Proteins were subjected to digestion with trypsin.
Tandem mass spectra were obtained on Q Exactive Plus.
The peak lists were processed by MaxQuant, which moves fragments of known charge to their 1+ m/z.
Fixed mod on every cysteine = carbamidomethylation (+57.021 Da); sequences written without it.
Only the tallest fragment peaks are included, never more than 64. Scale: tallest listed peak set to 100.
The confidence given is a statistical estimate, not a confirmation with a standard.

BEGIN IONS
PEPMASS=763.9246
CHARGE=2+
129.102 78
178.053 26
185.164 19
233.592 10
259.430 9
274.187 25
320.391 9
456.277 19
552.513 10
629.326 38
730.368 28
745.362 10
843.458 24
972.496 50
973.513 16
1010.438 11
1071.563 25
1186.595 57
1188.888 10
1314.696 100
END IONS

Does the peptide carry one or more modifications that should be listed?
No, there is none to report.

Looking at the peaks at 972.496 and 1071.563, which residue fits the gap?
The gap is 99.067, which matches valine (V), residue mass 99.068.

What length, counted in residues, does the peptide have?
13 residues long.

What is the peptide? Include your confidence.
IVKDVEITPEEVR
Estimated confidence: near certain

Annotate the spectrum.
- y2, 274.187
- y5, 629.326
- y6, 730.368
- y7, 843.458
- y8, 972.496
- y9, 1071.563
- y10, 1186.595
- y11, 1314.696
- b4, 456.277
- a2, 185.164

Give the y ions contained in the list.
y2, y5, y6, y7, y8, y9, y10 and y11.

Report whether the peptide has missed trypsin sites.
Yes: after K3 (1 in all).

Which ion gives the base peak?
At m/z 1314.696 the ion is y11, which denotes the last 11 residues (KDVEITPEEVR), charge 1+.

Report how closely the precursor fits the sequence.
Error -0.3 ppm vs. calculated m/z 763.9249.